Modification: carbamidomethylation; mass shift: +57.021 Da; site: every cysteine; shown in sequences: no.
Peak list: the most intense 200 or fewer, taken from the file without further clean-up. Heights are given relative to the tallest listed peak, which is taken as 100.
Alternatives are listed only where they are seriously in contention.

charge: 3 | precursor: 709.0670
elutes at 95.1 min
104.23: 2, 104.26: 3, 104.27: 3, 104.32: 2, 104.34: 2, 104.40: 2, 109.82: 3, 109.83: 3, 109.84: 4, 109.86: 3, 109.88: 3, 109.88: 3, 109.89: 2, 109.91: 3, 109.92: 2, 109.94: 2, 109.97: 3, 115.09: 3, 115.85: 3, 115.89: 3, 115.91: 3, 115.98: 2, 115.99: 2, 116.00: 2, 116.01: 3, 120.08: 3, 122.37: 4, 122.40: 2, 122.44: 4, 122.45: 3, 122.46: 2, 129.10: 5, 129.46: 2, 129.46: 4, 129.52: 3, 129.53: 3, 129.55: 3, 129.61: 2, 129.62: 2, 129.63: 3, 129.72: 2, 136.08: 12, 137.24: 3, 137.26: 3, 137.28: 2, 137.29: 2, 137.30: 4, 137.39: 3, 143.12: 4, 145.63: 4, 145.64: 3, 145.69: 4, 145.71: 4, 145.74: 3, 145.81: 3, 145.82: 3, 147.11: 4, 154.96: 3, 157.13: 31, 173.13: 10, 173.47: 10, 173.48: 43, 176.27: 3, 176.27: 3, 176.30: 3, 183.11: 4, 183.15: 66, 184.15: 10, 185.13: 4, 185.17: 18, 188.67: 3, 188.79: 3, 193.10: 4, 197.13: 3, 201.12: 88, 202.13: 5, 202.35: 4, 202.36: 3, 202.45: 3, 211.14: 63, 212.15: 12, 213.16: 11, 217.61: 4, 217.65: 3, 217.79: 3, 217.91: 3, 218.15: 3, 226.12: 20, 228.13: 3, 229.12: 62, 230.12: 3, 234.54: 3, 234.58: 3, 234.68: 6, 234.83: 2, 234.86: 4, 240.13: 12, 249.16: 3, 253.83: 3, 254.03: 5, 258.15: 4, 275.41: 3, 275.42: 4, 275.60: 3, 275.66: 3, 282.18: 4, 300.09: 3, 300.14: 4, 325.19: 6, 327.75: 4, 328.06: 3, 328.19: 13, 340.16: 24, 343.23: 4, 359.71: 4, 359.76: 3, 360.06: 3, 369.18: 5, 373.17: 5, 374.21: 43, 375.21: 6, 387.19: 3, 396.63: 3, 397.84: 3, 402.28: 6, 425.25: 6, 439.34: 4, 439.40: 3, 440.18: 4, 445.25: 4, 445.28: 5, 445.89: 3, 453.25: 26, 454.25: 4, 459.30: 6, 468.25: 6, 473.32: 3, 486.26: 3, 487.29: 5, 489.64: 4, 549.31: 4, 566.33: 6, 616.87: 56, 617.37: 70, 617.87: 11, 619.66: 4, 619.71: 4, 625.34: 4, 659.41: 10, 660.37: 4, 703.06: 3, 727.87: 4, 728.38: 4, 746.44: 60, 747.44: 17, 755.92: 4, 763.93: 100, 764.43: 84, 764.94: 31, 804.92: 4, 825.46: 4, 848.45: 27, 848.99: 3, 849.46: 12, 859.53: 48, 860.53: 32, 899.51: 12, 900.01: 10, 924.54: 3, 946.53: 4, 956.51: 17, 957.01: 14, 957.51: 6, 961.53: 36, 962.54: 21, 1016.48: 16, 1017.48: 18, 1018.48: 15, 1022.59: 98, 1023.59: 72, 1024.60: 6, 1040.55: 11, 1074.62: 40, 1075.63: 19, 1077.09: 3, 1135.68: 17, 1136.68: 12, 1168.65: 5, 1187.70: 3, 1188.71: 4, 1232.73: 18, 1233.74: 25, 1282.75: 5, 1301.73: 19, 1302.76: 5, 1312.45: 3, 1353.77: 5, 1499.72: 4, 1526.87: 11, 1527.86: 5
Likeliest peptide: DLVTGIPQNIIITSEEVRK (99%)
Modified residues: none
Monoisotopic mass: 2124.1790 Da
Mass error: +0.1 ppm
Cleavages seen: 13 of 18
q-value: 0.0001
Source protein: Cell shape-determining protein MreB (mreB-1, Q72DZ0)
Residues: 241-259
Order not shown by the fragments: D1-L2, P7-N9, V17-R18
Fragment matches:
y1-H2O: 129.10
y1: 147.11
a2: 201.12
a2 isotope: 202.13
b2: 229.12
b2 isotope: 230.12
int(VTG-H2O): 240.13
int(VTG): 258.15
b3: 328.19
int(PQN): 340.16
y6^2: 374.21
y3: 402.28
int(IPQN): 453.25
int(IPQN) isotope: 454.25
b5-H2O: 468.25
b5: 486.26
int(PQNII): 566.33
y5: 660.37
y13^2: 763.93
y13^2 isotope: 764.43
y13^2 2nd isotope: 764.94
y7: 848.45
y15^2: 848.99
y16^2: 899.51
y16^2 isotope: 900.01
y8: 961.53
y8 isotope: 962.54
y9: 1074.62
y10: 1187.70
y10 isotope: 1188.71
y13: 1526.87
y13 isotope: 1527.86

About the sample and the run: This sample is of Nitratidesulfovibrio vulgaris str. Hildenborough origin. Cell pellets freeze-thaw lysed, deoxycholate, DTT/IAA, in-solution trypsin digestion, BSA spike, C18 ziptip desalting; nanoLC C18 120-min gradient, Orbitrap Fusion positive mode, CID MS2 in ion trap, label-free. Sample conditions: strain: Hildenborough DSM 644; material: whole cell pellet; treatment: no sulfamethoxazole; dose: 0 µM; medium: hydrogen, acetate, sulfate; time: day 31, late stationary phase; extract: tryptic digest of crude extract. Protease: trypsin. Note that the data were acquired on Orbitrap Fusion with HCD fragmentation.